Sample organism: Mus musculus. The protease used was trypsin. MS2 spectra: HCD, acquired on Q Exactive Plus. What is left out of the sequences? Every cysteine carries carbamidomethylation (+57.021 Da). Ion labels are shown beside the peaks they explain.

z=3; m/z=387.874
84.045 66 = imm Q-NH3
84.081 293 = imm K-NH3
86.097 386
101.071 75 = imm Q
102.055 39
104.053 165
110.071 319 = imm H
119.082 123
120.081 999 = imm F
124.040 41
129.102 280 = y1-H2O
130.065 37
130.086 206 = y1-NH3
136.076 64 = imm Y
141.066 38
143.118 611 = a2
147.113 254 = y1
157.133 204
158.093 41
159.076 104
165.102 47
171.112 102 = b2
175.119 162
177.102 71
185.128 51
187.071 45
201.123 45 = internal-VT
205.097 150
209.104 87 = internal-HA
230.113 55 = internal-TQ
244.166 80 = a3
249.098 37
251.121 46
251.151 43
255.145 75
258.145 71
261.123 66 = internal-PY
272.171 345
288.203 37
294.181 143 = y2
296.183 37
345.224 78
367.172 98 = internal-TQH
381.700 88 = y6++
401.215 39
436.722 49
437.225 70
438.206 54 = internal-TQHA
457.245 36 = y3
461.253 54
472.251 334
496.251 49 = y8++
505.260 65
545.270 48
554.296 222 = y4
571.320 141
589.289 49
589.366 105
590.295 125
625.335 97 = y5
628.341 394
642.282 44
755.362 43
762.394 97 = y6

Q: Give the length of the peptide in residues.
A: Residue count: 10.

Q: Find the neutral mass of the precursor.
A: The neutral mass is 1160.600 Da, from (m/z − 1.00728) × 3.

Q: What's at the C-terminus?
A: Lysine, written K.

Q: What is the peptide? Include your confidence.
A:
* AVTQHAPYFK [confident]